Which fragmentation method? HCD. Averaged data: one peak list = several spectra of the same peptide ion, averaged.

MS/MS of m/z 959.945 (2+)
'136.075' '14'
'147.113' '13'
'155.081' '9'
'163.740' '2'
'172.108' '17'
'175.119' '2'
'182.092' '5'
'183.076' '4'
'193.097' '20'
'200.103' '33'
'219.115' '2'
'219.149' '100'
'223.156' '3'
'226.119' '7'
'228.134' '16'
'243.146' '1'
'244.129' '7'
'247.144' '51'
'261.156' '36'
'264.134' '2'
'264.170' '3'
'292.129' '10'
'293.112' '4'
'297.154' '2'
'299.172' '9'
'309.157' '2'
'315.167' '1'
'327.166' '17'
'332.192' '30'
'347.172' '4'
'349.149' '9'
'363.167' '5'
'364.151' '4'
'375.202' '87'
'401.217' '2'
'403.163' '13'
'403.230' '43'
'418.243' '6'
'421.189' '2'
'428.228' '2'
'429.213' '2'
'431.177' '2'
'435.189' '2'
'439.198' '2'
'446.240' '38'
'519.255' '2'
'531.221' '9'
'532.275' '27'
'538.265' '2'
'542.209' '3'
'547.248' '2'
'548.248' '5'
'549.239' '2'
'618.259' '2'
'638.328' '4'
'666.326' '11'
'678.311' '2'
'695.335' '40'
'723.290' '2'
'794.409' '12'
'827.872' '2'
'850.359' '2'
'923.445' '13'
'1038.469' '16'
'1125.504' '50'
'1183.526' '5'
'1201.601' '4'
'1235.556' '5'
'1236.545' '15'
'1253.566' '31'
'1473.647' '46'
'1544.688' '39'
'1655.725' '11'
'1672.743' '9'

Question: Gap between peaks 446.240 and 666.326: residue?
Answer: Between the peaks lies a gap of 220.086, matching tyrosine (Y) with carbamidomethylation, for which the residue mass is 220.085.

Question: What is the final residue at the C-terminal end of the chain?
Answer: K, that is, lysine.

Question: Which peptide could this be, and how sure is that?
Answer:
1. FVQAY(cam)QSDEVYEAANK 99%

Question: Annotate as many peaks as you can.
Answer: 219.15 is a2 | 375.20 is b3 | 247.14 is b2 | 1473.65 is y12 | 403.23 is y4 | 695.34 is y6 | 1544.69 is y13 | 446.24 is b4 | 261.16 is y2 | 200.10 is QA internal | 1253.57 is y11 | 332.19 is y3 | 532.28 is y5 | 172.11 is QA-CO internal | 228.13 is VQ internal | 1038.47 is y9 | 1236.55 is y11-NH3 | 136.08 is imm. Y | 147.11 is y1 | 923.45 is y8 | 1655.73 is y14-NH3 | 666.33 is b5 | 292.13 is AY(cam) internal | 1672.74 is y14 | 349.15 is Y(cam)Q internal | 299.17 is VQA internal | 244.13 is y2-NH3 | 418.24 is a4 | 1235.56 is y11-H2O | 548.25 is QAY(cam)Q internal | 293.11 is YE internal | 364.15 is YEA internal | 638.33 is a5 | 827.87 is y14-H2O(2+) | 429.21 is b4-NH3 | 519.26 is VQAY(cam) internal | 431.18 is SDEV internal | 678.31 is y6-NH3 | 428.23 is b4-H2O | 435.19 is YEAA internal | 264.13 is AY(cam)-CO internal | 315.17 is y3-NH3 | 243.15 is y2-H2O

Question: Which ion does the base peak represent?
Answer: The signal at m/z 219.149 is annotated a2: the first 2 residues (FV), charge 1+, minus CO.

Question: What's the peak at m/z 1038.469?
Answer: That peak, m/z 1038.469, is y9: the last 9 residues (DEVYEAANK), charge 1+.

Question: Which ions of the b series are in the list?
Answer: b2, b3, b4 and b5.

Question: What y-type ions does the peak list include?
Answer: y1, y2, y3, y4, y5, y6, y8, y9, y11, y12, y13 and y14.